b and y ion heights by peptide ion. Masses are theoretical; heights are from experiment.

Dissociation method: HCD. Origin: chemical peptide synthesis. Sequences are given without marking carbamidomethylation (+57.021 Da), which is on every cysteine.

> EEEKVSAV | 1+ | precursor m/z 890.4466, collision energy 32
259.0925 21 b2
388.1351 30 b3
503.3188 16 y5
516.2300 31 b4
615.2985 100 b5
632.3614 9 y6
702.3304 33 b6
773.3676 25 b7

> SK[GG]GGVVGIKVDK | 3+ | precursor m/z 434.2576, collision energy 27
147.1128 12 y1
245.1552 3 y4²⁺
262.1397 6 y2
272.1479 3 b5²⁺
301.6972 2 y5²⁺
361.2082 13 y3
379.7422 25 y7²⁺
387.1987 2 b3
429.2764 3 y8²⁺
444.2201 5 b4
457.7871 7 y9²⁺
486.2979 100 y10²⁺
489.3031 20 y4
543.2885 32 b5
577.8300 5 b11²⁺
602.3872 8 y5
607.3668 4 y11²⁺
642.3569 6 b6
659.4086 70 y6
699.3784 8 b7
758.4771 23 y7
812.4625 5 b8
857.5455 1 y8
971.5884 5 y10

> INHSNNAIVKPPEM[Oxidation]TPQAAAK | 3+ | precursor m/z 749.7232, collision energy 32
147.1128 15 y1
218.1499 11 y2
228.1343 4 b2
289.1870 7 y3
365.1932 17 b3
376.1777 3 b7²⁺
432.7198 4 b8²⁺
452.2252 5 b4
530.2606 8 y10²⁺
566.2681 3 b5
578.7870 100 y11²⁺
585.3355 10 y6
594.8278 6 b11²⁺
642.8345 10 y12²⁺
680.3110 4 b6
751.3482 28 b7
831.9171 5 b15²⁺
833.4186 6 y8
841.4507 3 y16²⁺
864.4323 23 b8
898.4722 7 y17²⁺
941.9882 10 y18²⁺
963.5007 20 b9
1010.5176 5 y19²⁺
1015.5098 3 b19²⁺
1059.5139 19 y10
1091.5956 7 b10
1156.5667 53 y11
1284.6616 5 y12

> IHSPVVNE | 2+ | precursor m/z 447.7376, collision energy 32
148.0604 63 y1
251.1503 97 b2
262.1034 49 y2
338.1823 89 b3
435.2350 5 b4
534.3035 100 b5
633.3719 26 b6
747.4148 5 b7

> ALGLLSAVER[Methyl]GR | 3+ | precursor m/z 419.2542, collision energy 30
175.1190 1 y1
185.1284 8 b2
201.6322 2 y3²⁺
232.1404 1 y2
242.1499 3 b3
351.2063 2 y6²⁺
394.7223 12 y7²⁺
402.2572 1 y3
451.2643 19 y8²⁺
507.8064 8 y9²⁺
536.3171 100 y10²⁺
592.8591 6 y11²⁺
788.4373 1 y7

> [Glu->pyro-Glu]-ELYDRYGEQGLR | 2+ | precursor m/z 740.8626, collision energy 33
175.1190 41 y1
225.1234 3 b2
288.2030 3 y2
345.2245 9 y3
388.1867 5 b3
473.2831 27 y4
489.7594 100 y8²⁺
503.2137 3 b4
504.7247 1 b8²⁺
547.2729 6 y9²⁺
597.2647 4 b10²⁺
602.3256 4 y5
628.8046 3 y10²⁺
659.3471 34 y6
822.4105 31 y7
879.3995 4 b7
1008.4421 20 b8
1136.5007 6 b9
1193.5222 12 b10
1306.6062 8 b11

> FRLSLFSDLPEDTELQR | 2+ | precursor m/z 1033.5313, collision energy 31
175.1190 22 y1
303.1775 1 y2
304.1768 6 b2
416.2616 16 y3
417.2609 5 b3
504.2929 1 b4
617.3770 2 b5
646.3519 90 y5
761.3788 12 y6
764.4454 2 b6
966.5043 100 b8
987.4742 25 y8
1079.5884 19 b9
1100.5582 96 y9
1215.5852 4 y10
1302.6172 9 y11
1305.6837 7 b11
1420.7107 42 b12
1449.6857 5 y12
1650.8010 8 b14
1763.8850 5 b15
1891.9436 2 b16

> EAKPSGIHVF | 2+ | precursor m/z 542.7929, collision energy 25
166.0863 8 y1
201.0870 4 b2
265.1547 23 y2
329.1819 5 b3
378.7056 4 y7²⁺
402.2136 36 y3
410.7192 83 b8²⁺
442.7531 27 y8²⁺
460.2534 64 b9²⁺
478.2716 16 y9²⁺
515.2977 4 y4
572.3191 3 y5
659.3511 5 y6
683.3723 11 b7
756.4039 100 y7
820.4312 16 b8
884.4988 4 y8

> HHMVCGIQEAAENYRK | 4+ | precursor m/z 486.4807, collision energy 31
147.1128 11 y1
203.5864 6 b3²⁺
253.1206 10 b4²⁺
275.1251 83 b2
290.6637 3 y4²⁺
303.2139 8 y2
333.1360 13 b5²⁺
355.1850 3 y5²⁺
361.6467 25 b6²⁺
370.1842 3 y9³⁺
390.7036 25 y6²⁺
406.1656 59 b3
418.1887 13 b7²⁺
426.2221 32 y7²⁺
466.2773 17 y3
480.2296 8 y12³⁺
482.2180 27 b8²⁺
490.7434 29 y8²⁺
505.2340 59 b4
554.7727 48 y9²⁺
580.3202 52 y4
582.2579 6 b10²⁺
611.3148 10 y10²⁺
639.8255 32 y11²⁺
665.2646 14 b5
709.3628 48 y5
719.8408 27 y12²⁺
722.2861 100 b6
780.3999 60 y6
835.3702 30 b7
851.4370 65 y7
963.4288 11 b8
980.4796 40 y8
1108.5382 14 y9

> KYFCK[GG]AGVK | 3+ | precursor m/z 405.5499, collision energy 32
147.1128 72 y1
187.6235 3 y4²⁺
246.1812 15 y2
292.1656 11 b2
303.2027 68 y3
374.2398 100 y4
388.7078 4 y6²⁺
439.2340 19 b3
456.7234 1 b6²⁺
462.2420 3 y7²⁺
599.2646 24 b4
616.3777 10 y5
776.4083 9 y6
912.4396 3 b6
923.4767 3 y7